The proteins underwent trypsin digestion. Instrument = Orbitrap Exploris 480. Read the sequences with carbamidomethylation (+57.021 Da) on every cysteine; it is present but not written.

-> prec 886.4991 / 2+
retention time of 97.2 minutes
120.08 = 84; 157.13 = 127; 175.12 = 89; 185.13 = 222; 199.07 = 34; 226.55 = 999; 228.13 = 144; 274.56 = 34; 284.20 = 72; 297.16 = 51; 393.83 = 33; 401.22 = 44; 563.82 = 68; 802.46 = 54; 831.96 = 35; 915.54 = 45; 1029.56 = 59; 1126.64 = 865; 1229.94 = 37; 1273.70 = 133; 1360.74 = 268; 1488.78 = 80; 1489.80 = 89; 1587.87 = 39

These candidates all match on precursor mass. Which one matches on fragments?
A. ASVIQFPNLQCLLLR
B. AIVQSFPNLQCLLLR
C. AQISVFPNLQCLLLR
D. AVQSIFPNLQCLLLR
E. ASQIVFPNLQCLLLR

Answer: B

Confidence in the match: 99%
Annotation:
120.08: imm. F
157.13: a2
175.12: y1
185.13: b2
228.13: internal VQ
284.20: b3
563.82: y9(2+)
802.46: y6
915.54: y7
1126.64: y9
1273.70: y10
1360.74: y11
1488.78: y12
1587.87: y13